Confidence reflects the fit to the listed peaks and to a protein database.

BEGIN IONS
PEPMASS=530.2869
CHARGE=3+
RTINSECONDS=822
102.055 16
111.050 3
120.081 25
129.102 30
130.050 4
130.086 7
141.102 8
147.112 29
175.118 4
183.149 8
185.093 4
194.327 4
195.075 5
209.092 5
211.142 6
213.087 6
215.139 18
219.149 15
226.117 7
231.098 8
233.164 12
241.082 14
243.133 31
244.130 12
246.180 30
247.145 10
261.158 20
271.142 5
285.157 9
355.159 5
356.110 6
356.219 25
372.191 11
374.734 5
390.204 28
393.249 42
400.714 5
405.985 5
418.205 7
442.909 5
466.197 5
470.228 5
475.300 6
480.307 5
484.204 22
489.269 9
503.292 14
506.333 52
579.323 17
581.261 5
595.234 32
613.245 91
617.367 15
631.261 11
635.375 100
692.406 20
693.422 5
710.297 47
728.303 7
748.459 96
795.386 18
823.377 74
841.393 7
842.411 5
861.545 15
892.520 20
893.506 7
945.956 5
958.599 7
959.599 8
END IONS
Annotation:
ion	m/z
y1	147.112
y2	246.180
y3	393.249
y4	506.333
y5	635.375
y6	748.459
y6 2+	374.734
y7	861.545
y8	958.599
b5	631.261
b6	728.303
b7	841.393
y1-H2O	129.102
y1-NH3	130.086
y5-H2O	617.367
b2-H2O	241.082
b3-H2O	356.110
b4-H2O	484.204
b5-H2O	613.245
b6-H2O	710.297
b7-H2O	823.377
a1	102.055
a2	231.098
PL-CO internal	183.149
PL internal	211.142
IE-CO internal	215.139
FV-CO internal	219.149
LF-CO internal	233.164
IE internal	243.133
DK internal	244.130
FV internal	247.145
LF internal	261.158
LIE internal	356.219
ELF-H2O internal	372.191
ELF internal	390.204
ELFV internal	489.269
imm F	120.081
y8 13C	959.599
What it could be:
1. EEDKEPLIELFVK	tentative, 50%
2. EEDKEPIIELFVK	tentative, 50%
Leucine and isoleucine cannot be told apart here.
Neutral mass: 1587.839 Da

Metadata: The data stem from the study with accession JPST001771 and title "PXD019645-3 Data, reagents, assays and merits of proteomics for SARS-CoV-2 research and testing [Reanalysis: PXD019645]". The sample: material: cells. The protease here was trypsin. The measurements were made on Orbitrap Fusion Lumos.